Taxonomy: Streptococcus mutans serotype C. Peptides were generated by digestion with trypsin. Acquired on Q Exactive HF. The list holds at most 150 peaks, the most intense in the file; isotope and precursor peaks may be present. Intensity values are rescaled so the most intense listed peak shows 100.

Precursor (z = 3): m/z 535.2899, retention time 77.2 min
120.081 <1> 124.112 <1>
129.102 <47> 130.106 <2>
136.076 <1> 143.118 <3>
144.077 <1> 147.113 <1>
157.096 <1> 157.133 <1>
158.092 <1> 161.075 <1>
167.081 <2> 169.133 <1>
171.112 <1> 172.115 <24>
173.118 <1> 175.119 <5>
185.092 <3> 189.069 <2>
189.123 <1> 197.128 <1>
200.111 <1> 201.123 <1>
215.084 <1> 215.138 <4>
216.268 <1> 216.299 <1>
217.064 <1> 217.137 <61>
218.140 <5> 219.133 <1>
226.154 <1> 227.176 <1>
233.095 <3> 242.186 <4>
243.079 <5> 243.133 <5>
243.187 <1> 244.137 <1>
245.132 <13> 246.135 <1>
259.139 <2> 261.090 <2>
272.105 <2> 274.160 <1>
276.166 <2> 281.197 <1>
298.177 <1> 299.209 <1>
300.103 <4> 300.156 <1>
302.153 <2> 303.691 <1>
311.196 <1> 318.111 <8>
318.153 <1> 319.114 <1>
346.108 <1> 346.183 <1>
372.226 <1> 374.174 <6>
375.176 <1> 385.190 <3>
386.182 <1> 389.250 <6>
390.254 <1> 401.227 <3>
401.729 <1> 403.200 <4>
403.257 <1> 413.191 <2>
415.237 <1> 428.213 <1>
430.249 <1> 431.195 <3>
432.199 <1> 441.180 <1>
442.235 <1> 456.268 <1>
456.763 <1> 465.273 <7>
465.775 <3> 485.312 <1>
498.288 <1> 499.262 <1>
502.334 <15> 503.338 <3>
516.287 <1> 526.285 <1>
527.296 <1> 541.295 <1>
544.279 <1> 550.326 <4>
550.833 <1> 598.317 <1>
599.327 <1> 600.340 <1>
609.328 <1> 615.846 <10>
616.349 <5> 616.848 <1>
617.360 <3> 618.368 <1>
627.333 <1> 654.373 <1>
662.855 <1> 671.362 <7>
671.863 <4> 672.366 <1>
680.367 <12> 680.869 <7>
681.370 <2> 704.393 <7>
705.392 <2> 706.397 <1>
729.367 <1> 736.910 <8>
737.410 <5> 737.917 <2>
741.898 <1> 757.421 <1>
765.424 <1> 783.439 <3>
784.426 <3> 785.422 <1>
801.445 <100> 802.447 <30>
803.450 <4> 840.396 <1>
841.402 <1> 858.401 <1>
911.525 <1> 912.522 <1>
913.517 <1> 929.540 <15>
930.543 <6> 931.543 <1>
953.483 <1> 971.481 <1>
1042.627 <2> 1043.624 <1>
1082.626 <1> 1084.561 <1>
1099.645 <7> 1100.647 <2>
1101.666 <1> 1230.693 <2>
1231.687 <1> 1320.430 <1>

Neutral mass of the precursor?
Subtract 1.00728 from the m/z and multiply the result by 3: 1602.848 Da.

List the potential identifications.
MLEMGLKPSDILTR
Estimated probability: 99%

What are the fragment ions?
175.119 [y1 +R], 276.166 [y2 +T], 389.250 [y3 +L], 502.334 [y4 +I], 617.360 [y5 +D], 704.393 [y6 +S], 801.445 [y7 +P], 401.227 [y7^2], 929.540 [y8 +K], 465.273 [y8^2], 1042.627 [y9 +L], 1099.645 [y10 +G], 550.326 [y10^2], 1230.693 [y11 +M], 615.846 [y11^2], 680.367 [y12^2 +E], 736.910 [y13^2 +L], 245.132 [b2 +ML], 374.174 [b3 +E], 158.092 [y1-17], 259.139 [y2-17], 372.226 [y3-17], 485.312 [y4-17], 600.340 [y5-17], 783.439 [y7-18], 784.426 [y7-17], 911.525 [y8-18], 456.268 [y8-18^2], 456.763 [y8-17^2], 1082.626 [y10-17], 671.362 [y12-18^2], 217.137 [a2], 143.118 [internal GL-28], 157.096 [internal PS-28], 161.075 [internal MG-28], 167.081 [internal PS-18], 171.112 [internal GL], 185.092 [internal PS], 189.069 [internal MG], 197.128 [internal LT-18], 215.138 [internal LT], 226.154 [internal KP], 227.176 [internal IL], 233.095 [internal EM-28], 242.186 [internal LK], 243.079 [internal EM-18], 243.133 [internal LE], 261.090 [internal EM], 299.209 [internal GLK], 300.103 [internal EMG-18], 302.153 [internal MGL], 318.111 [internal EMG], 428.213 [internal KPSD], 430.249 [internal MGLK], 431.195 [internal LEMG], 526.285 [internal PSDIL], 627.333 [internal PSDILT], 218.140 [a2+i], 243.187 [internal LK+i], 244.137 [internal LE+i], 246.135 [b2+i], 319.114 [internal EMG+i], 375.176 [b3+i], 390.254 [y3+i], 401.729 [y7^2+i], 432.199 [internal LEMG+i], 465.775 [y8^2+i], 503.338 [y4+i], 550.833 [y10^2+i], 616.349 [y11^2+i], 616.848 [y11^2+2i], 618.368 [y5+i], 671.863 [y12-18^2+i], 672.366 [y12-18^2+2i], 680.869 [y12^2+i], 681.370 [y12^2+2i], 705.392 [y6+i], 706.397 [y6+2i], 737.410 [y13^2+i], 737.917 [y13^2+2i], 802.447 [y7+i], 803.450 [y7+2i], 930.543 [y8+i], 931.543 [y8+2i], 1043.624 [y9+i], 1100.647 [y10+i], 1231.687 [y11+i]

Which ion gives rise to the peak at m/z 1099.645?
For m/z 1099.645, the assignment is y10: the last 10 residues (GLKPSDILTR), charge 1+.

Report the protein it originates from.
Dihydroxy-acid dehydratase (ilvD, Q8DRT7), residues 248 to 261.

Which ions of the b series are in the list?
b2 and b3.